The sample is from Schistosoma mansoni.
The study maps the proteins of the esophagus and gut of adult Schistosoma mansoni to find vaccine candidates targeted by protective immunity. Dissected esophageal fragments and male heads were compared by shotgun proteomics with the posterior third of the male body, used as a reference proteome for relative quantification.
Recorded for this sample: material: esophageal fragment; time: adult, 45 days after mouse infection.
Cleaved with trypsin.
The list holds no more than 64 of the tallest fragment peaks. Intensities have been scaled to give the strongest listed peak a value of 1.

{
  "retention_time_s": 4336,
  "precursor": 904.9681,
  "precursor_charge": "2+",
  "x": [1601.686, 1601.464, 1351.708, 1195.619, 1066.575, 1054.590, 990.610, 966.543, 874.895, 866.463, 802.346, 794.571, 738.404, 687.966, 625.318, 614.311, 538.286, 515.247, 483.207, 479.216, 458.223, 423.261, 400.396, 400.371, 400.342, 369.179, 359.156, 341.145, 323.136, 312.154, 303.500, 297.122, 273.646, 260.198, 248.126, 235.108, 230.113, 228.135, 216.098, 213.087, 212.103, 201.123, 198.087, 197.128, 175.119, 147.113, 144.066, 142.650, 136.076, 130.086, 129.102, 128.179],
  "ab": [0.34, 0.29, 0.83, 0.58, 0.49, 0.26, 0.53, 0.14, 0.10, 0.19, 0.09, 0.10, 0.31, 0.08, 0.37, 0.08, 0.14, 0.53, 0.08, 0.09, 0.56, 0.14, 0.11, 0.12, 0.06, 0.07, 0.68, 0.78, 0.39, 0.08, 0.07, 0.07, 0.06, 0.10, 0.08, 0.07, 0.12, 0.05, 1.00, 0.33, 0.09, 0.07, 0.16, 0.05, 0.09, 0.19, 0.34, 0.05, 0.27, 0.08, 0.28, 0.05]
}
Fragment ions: y1 +K 147.11; y2 +L 260.20; y3 +Y 423.26; y4 +D 538.29; y5 +S 625.32; y6 +L 738.40; y7 +Q 866.46; y9 +TV 1066.58; y10 +E 1195.62; y12 +GV 1351.71; b1 +[+42.0106]-T 144.07; b3 +SQ 359.16; b4 +V 458.22; b5 +G 515.25; b6 +V 614.31; y1-H2O 129.10; y1-NH3 130.09; b2-H2O 213.09; b3-H2O 341.15; int(SQ-H2O) 198.09; int(TV) 201.12; int(SQ) 216.10; int(QV) 228.14; int(LSDY) 479.22; imm Y 136.08
Possible sequences:
* [+42.0106]-TSQVGVETVQLSDYLK 99%
Modified residues: acetylation on the N-terminus
Formula: C79H129N19O29
Precursor mass error: +0.7 ppm
Organism: Schistosoma mansoni
Order not shown by the fragments: S2-Q3, T8-V9